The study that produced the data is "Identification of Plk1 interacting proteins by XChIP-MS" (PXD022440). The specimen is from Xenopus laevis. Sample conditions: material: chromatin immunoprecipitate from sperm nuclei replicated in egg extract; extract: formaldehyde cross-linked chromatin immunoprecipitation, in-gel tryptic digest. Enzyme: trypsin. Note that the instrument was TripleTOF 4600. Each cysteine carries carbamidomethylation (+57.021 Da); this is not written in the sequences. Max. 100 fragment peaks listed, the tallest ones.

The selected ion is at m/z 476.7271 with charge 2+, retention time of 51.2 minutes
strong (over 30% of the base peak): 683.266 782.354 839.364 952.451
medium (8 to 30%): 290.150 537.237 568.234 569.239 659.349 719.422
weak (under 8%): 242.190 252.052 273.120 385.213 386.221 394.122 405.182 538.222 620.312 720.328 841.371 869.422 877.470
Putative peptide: LGVDYDDR
Estimated probability: 99%
Runners-up: -
Mods: none
Theoretical neutral mass: 951.4298 Da
Precursor mass error: +10.4 ppm
Neutral mass: 951.440 Da
Peaks accounted for:
a3: 242.19
y2-NH3: 273.12
y2: 290.15
b4: 385.21
y3: 405.18
y5: 683.27
y7: 839.36
precursor: 952.45